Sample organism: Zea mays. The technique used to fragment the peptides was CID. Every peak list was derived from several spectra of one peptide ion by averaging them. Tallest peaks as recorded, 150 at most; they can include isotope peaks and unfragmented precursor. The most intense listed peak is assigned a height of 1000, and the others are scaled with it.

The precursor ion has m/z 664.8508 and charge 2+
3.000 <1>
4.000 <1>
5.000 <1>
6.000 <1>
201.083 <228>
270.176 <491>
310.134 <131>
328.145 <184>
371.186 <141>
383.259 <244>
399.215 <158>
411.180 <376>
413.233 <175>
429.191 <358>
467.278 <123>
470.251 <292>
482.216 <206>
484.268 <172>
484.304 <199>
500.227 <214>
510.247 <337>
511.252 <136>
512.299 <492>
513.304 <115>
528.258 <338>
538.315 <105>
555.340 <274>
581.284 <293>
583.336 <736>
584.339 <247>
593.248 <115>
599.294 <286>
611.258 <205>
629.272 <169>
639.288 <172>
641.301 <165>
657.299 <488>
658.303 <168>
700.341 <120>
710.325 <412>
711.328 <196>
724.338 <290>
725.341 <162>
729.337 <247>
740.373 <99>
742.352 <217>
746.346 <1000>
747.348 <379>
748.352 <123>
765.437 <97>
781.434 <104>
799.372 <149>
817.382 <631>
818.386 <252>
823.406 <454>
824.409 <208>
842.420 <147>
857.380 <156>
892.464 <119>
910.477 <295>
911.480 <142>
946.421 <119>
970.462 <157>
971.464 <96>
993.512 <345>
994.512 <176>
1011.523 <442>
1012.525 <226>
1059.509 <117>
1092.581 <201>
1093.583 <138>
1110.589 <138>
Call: GLVLEAPTETVEA 99%
Modified residues: none | Elemental formula: C58H97N13O22 | Calculated mass: 1327.6871 Da | Bonds covered: 8 of 12 | Residues the ladder does not order: G1-V3, P7-T8, E12-A13
Peak annotations:
- 746.346: y7
- 817.382: y8
- 946.421: y9
- 1059.509: y10
- 270.176: b3
- 383.259: b4
- 512.299: b5
- 583.336: b6
- 781.434: b8
- 910.477: b9
- 1011.523: b10
- 1110.589: b11
- 201.083: y2-18
- 799.372: y8-18
- 892.464: b9-18
- 993.512: b10-18
- 1092.581: b11-18
- 484.304: a5
- 555.340: a6
- 310.134: int PTE-18
- 328.145: int PTE
- 413.233: int VLEA
- 429.191: int PTET
- 528.258: int PTETV
- 657.299: int PTETVE
- 513.304: b5 isotope
- 584.339: b6 isotope
- 658.303: int PTETVE isotope
- 747.348: y7 isotope
- 748.352: y7 2nd isotope
- 818.386: y8 isotope
- 911.480: b9 isotope
- 994.512: b10-18 isotope
- 1012.525: b10 isotope
- 1093.583: b11-18 isotope